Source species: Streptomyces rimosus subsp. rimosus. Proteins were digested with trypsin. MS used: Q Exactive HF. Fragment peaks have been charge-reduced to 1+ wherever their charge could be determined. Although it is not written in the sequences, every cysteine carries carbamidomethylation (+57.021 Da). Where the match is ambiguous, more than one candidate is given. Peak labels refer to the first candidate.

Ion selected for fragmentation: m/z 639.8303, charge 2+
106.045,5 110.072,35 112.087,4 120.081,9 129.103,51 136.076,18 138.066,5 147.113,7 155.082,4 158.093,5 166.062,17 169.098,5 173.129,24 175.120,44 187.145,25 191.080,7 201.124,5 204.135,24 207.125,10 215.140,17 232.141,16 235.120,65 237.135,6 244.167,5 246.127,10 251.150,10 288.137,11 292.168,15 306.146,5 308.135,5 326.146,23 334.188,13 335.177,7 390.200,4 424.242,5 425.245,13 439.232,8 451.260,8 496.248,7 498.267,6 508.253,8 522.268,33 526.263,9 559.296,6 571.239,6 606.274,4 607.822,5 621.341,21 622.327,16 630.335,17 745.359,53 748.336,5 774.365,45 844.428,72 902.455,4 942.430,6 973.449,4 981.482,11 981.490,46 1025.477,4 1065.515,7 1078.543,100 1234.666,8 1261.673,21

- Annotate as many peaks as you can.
  175.120 y1 +R, 232.141 y2 +G, 559.296 y6, 630.335 y7 +A, 745.359 y8 +D, 844.428 y9 +V, 981.490 y10 +H, 1078.543 y11 +P, 201.124 b2 +TV, 158.093 y1-NH3, 173.129 a2, 334.188 int. VPH, 110.072 immonium H, 112.087 immonium R-NH3

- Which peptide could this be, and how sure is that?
  TVPHVDAAANAGR
Confidence: very high
Also possible: none found

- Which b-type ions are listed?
  b2.

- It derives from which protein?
  Homoserine kinase (thrB, A0ABY3Z0C1), residues 196 to 208.

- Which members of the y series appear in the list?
  y1, y2, y6, y7, y8, y9, y10 and y11.